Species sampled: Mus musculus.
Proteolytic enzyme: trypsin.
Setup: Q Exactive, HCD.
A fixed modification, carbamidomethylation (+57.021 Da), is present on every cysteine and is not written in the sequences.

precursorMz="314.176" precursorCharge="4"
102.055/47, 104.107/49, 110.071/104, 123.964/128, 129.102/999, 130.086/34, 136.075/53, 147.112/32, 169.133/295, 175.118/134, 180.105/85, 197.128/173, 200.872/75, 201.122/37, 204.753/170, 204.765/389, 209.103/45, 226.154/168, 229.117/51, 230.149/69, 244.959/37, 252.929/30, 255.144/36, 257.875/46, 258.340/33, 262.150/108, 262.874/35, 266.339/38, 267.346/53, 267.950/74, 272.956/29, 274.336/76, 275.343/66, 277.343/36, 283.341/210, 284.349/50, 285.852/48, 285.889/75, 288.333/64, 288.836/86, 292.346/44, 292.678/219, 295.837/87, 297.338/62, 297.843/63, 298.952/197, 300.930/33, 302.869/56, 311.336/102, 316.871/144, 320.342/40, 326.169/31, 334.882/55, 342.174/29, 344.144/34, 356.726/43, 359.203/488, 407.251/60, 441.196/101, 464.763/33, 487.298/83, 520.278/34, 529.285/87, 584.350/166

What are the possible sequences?
PVEDTKPKPSR, confident, 99%

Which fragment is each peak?
175.12	y1 +R
262.15	y2 +S
359.20	y3 +P
180.11	y3^2+
487.30	y4 +K
584.35	y5 +P
292.68	y5^2+
356.73	y6^2+ +K
407.25	y7^2+ +T
464.76	y8^2+ +D
529.29	y9^2+ +E
197.13	b2 +PV
326.17	b3 +E
441.20	b4 +D
342.17	y3-17
520.28	y9-18^2+
169.13	a2
344.14	int VED
102.06	immonium E

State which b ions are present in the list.
b2, b3 and b4.

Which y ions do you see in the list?
y1, y2, y3, y4, y5, y6, y7, y8 and y9.